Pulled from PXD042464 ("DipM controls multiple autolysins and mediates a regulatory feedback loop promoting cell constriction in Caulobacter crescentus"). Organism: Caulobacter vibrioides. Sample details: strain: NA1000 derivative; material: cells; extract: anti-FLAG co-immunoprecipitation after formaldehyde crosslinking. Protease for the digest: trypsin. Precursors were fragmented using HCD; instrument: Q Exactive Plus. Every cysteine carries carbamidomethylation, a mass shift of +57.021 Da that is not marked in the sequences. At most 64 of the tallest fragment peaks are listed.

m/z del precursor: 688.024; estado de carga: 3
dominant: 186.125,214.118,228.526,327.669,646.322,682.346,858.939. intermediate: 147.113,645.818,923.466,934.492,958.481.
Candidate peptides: {"ERRPDLWEAHLANQQAK": "90%"}
Mods: none | Molecular formula: C89H140N30O27 | Share of listed intensity explained: 60% | Taxon: Caulobacter vibrioides | Order taken from the database: E1-D5, L6-H10, L11-Q14, Q15-A16
Marked peaks:
| m/z | ion |
|---|---|
| 327.67 | b5²⁺ |
| 682.35 | prec-NH3³⁺ |
| 858.94 | b14²⁺ |
| 958.48 | b16²⁺ |
| 147.11 | y1 |
| 645.82 | b10²⁺ |